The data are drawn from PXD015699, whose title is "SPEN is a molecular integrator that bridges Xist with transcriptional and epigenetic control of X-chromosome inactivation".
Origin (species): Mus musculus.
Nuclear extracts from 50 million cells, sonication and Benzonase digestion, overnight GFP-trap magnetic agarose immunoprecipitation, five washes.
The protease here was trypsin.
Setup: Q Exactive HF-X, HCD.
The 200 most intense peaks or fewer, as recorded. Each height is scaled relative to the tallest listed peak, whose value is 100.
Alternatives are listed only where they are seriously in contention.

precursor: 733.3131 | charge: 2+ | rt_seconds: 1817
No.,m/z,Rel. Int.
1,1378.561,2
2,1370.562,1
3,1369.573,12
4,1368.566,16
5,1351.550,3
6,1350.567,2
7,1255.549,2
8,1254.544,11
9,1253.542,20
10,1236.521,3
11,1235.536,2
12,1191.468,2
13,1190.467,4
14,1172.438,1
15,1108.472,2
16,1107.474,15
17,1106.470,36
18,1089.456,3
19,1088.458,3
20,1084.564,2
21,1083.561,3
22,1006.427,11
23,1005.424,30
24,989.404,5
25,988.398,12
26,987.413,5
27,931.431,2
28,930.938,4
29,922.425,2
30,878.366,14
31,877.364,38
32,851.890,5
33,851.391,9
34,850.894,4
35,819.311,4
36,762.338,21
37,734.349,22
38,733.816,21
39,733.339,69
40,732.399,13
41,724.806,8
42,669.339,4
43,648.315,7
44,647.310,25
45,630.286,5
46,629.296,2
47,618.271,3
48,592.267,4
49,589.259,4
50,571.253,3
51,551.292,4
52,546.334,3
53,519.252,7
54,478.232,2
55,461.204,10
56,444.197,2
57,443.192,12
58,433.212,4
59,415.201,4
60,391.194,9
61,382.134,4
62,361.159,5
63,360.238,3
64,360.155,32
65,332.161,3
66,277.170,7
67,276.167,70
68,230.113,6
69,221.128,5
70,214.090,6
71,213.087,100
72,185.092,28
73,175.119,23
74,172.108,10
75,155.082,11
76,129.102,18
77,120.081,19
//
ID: PDFTQDDQQDTR
Posterior probability: 99%
PTMs: none
Molecular formula: C59H88N18O26
Share of listed intensity explained: 74%
Bond coverage: 11 of 11
Species: Mus musculus
Neutral mass: 1464.612 Da
Termini: one end was not made by the enzyme
Order not fixed by the main ion series: none
Explained peaks: 120.081 imm(F), 175.119 y1, 185.092 a2, 213.087 b2, 214.090 b2 M+1, 230.113 internal TQ, 276.167 y2, 277.170 y2 M+1, 332.161 a3, 360.155 b3, 361.159 b3 M+1, 391.194 y3, 443.192 b4-H2O, 444.197 b4-H2O M+1, 461.204 b4, 519.252 y4, 571.253 b5-H2O, 589.259 b5, 618.271 y10-H2O^2, 629.296 y5-H2O, 630.286 y5-NH3, 647.310 y5, 648.315 y5 M+1, 724.806 prec-NH3^2, 762.338 y6, 819.311 b7, 877.364 y7, 878.366 y7 M+1, 987.413 y8-H2O, 988.398 y8-NH3, 989.404 y8-NH3 M+1, 1005.424 y8, 1006.427 y8 M+1, 1088.458 y9-H2O, 1089.456 y9-H2O M+1, 1106.470 y9, 1107.474 y9 M+1, 1108.472 y9 M+2, 1190.467 b10, 1191.468 b10 M+1, 1235.536 y10-H2O, 1236.521 y10-NH3, 1253.542 y10, 1254.544 y10 M+1, 1255.549 y10 M+2, 1350.567 y11-H2O, 1351.550 y11-NH3, 1368.566 y11, 1369.573 y11 M+1